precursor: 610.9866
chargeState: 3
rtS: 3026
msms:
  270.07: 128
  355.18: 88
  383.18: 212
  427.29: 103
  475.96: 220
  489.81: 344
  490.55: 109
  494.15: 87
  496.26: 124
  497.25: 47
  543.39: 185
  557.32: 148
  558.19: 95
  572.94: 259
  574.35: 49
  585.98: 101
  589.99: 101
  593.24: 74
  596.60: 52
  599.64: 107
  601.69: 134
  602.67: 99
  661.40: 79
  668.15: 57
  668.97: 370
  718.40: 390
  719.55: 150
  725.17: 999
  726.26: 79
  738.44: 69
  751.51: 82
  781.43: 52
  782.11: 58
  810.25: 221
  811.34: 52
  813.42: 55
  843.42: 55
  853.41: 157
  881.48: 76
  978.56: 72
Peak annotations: {"574.35": "y5", "661.40": "y6 +S", "718.40": "y7 +G", "881.48": "y8 +Y", "978.56": "y9 +P", "489.81": "y9²⁺", "725.17": "y13²⁺", "781.43": "y14²⁺ +L", "810.25": "y15²⁺ +G", "572.94": "y16³⁺ +P", "270.07": "b3 +DPG", "383.18": "b4 +L", "496.26": "b5 +I", "738.44": "b7 +NK", "853.41": "b8 +D", "427.29": "b8²⁺", "475.96": "b9²⁺ +P", "585.98": "b11²⁺ +YG", "843.42": "b16²⁺", "593.24": "b6-NH3", "355.18": "a4", "557.32": "b10²⁺ or y5-NH3", "497.25": "b5 M+1", "719.55": "y7 M+1"}
Best candidate: DPGLINKDPYGSGWIAK
Certainty: confident
Alternatives: none
Modifications: none | Elemental formula: C84H127N21O25 | Calculated monoisotopic mass: 1829.9312 Da | Precursor mass error: +3.7 ppm | Explained intensity: 71% | Cleavages seen: 12 of 16 | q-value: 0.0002 | From protein: Glycine cleavage system H protein (gcvH, A0A1E7YWM3) | Location: 81-97 | Species: Acidithiobacillus caldus | Residues the ladder does not order: N6-K7, G13-A16

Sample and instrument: Species sampled: Acidithiobacillus caldus. Conditions of this sample: strain: DSM 8584; genome: GCF_000175575.2; setting: axenic continuous culture, 38 °C; medium: Mackintosh basal salt medium with 5 mM potassium tetrathionate, pH 2.0. The peptides come from proteins digested with trypsin. MS2 spectra: CID, acquired on LTQ Orbitrap Elite. Fragment masses are of low resolution, good to about 0.5 m/z.